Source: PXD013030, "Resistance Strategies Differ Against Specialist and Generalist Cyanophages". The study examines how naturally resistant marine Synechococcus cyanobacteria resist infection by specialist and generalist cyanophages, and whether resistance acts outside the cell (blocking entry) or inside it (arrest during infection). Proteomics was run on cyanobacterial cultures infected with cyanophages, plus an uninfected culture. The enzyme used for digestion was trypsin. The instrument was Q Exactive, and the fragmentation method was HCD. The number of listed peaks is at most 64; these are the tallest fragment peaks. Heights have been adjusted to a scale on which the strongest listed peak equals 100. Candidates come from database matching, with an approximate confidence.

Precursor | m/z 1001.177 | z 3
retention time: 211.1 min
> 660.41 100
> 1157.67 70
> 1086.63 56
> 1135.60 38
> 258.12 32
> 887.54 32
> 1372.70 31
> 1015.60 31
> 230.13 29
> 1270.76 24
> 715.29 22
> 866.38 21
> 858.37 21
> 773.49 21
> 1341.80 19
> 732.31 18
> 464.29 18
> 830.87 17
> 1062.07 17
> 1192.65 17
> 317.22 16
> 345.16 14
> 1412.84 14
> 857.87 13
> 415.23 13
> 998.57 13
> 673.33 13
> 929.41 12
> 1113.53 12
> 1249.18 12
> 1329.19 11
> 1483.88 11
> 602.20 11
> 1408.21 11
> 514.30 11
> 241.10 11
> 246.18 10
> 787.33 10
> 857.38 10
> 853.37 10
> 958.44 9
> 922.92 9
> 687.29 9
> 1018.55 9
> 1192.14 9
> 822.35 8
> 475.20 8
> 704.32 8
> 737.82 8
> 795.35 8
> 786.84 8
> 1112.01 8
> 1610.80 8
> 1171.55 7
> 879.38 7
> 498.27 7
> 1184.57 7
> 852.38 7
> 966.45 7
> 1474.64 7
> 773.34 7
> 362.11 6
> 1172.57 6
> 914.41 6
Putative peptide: WASC[Carbamidomethyl]NIFSTQDHAAAAIAAQNIPVFAVK, 99%
Mods: carbamidomethylation on C4; Molecular formula: C135H205N37O39S; Monoisotopic mass: 3000.4916 Da; Explained intensity: 87%; Bond coverage: 21 of 27; Neutral mass: 3000.509 Da; Residues whose order the peaks leave open: T9-A13, P23-V24, V27-K28
Peak annotations: y2 246.18, y3 317.22, y4 464.29, y6 660.41, y7 773.49, y8 887.54, y9 1015.60, y10 1086.63, y11 1157.67, y12 1270.76, y13 1341.80, y14 1412.84, y15 1483.88, y20²⁺ 1018.55, y21²⁺ 1062.07, y22²⁺ 1135.60, y23²⁺ 1192.14, y24²⁺ 1249.18, y25²⁺ 1329.19, y26²⁺ 1372.70, y27²⁺ 1408.21, b2 258.12, b3 345.16, b6 732.31, b7 879.38, b14²⁺ 795.35, b15²⁺ 830.87, b16²⁺ 866.38, b17²⁺ 922.92, b18²⁺ 958.44, b22²⁺ 1171.55, y9-NH3 998.57, b5-NH3 602.20, b6-NH3 715.29, b14-NH3²⁺ 786.84, b15-NH3²⁺ 822.35, b16-H2O²⁺ 857.38, b16-NH3²⁺ 857.87, b17-NH3²⁺ 914.41, a2 230.13, a6 704.32, int. SC[Carbamidomethyl]N 362.11, int. PVFA 415.23, int. SC[Carbamidomethyl]NI 475.20, int. PVFAV 514.30, b14-NH3²⁺ iso1 787.33, b16-NH3²⁺ iso1 858.37, y23²⁺ iso1 1192.65